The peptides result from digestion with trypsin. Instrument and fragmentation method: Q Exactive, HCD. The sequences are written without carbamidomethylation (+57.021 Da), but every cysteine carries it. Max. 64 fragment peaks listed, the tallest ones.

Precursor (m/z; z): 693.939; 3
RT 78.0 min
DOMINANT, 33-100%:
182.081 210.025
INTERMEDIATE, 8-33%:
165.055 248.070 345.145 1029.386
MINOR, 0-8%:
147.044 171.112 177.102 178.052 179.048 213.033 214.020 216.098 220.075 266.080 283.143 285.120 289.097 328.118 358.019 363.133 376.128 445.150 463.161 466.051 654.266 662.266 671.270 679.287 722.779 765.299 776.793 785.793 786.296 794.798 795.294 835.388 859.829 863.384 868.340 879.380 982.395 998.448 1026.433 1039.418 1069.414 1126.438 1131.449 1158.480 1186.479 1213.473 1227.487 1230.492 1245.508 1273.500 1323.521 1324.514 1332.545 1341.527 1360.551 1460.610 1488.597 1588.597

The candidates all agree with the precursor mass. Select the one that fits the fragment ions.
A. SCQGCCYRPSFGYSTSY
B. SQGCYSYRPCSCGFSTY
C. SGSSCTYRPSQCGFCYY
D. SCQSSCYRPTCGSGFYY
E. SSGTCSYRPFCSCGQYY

Chosen: D (SCQSSCYRPTCGSGFYY).

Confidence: almost certain
Peak annotations:
| m/z | ion |
|---|---|
| 182.081 | y1 |
| 220.075 | a2 |
| 248.070 | b2 |
| 345.145 | y2 |
| 376.128 | b3 |
| 445.150 | b4-H2O |
| 463.161 | b4 |
| 722.779 | b12++ |
| 785.793 | b14-H2O++ |
| 786.296 | b14-H2O++ iso1 |
| 794.798 | b14++ |
| 795.294 | b14++ iso1 |
| 859.829 | b15-NH3++ |
| 868.340 | b15++ |
| 1029.386 | b8 |
| 1126.438 | b9 |
| 1227.487 | b10 |
| 1588.597 | b14 |